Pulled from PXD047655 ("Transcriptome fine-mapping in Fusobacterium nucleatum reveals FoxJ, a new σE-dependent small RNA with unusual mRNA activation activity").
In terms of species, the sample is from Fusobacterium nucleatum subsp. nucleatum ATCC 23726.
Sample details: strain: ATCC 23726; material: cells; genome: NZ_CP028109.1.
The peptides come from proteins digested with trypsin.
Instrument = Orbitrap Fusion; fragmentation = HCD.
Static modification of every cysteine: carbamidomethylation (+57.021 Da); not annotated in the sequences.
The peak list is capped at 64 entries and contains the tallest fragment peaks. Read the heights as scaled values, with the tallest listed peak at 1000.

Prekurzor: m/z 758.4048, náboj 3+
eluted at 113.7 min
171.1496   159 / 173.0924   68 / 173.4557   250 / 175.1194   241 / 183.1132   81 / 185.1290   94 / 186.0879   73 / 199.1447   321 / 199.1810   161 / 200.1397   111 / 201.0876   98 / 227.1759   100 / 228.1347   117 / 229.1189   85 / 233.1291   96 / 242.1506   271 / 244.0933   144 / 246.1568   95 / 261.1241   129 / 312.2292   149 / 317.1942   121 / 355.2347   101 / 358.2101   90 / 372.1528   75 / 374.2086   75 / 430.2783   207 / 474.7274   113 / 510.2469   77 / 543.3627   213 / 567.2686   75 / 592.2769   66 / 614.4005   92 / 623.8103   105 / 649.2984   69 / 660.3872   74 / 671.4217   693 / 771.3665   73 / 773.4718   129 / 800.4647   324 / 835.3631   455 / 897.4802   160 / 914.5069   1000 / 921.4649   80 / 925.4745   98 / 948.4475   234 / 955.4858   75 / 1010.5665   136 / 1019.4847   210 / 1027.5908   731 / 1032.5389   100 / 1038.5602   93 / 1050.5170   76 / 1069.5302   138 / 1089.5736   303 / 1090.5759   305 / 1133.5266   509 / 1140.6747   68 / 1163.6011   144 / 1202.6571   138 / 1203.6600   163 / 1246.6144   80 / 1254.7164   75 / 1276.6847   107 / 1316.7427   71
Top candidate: KTSGM[+15.9949]AGADLANILNEGAILAAR, probability 0.99
PTMs: oxidation on M5; Explained intensity: 71%; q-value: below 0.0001; Taxon: Fusobacterium nucleatum; Neutral mass: 2272.193 Da; Stretches of unproven order: K1-G4, A8-D9
Marked peaks: y1 = 175.1194; int(LA) = 185.1290; int(AN) = 186.0879; int(IL-CO) = 199.1810; int(NI-CO) = 200.1397; int(IL) = 227.1759; int(NI) = 228.1347; int(DL) = 229.1189; int(GAI) = 242.1506; int(NE) = 244.0933; y2 = 246.1568; b5++ = 261.1241; y3 = 317.1942; int(GAIL) = 355.2347; int(NEGA) = 372.1528; b4 = 374.2086; y4 = 430.2783; b10++ = 474.7274; b11++ = 510.2469; y5 = 543.3627; b12++ = 567.2686; b6 = 592.2769; y6 = 614.4005; b13++ = 623.8103; b7 = 649.2984; y7 = 671.4217; b9-CH4SO = 771.3665; y8 = 800.4647; b9 = 835.3631; y9-NH3 = 897.4802; y9 = 914.5069; b10 = 948.4475; b11-CH4SO = 955.4858; y10-NH3 = 1010.5665; b11 = 1019.4847; y10 = 1027.5908; b12-CH4SO = 1069.5302; b12 = 1133.5266; y11 = 1140.6747; b13 = 1246.6144; y12 = 1254.7164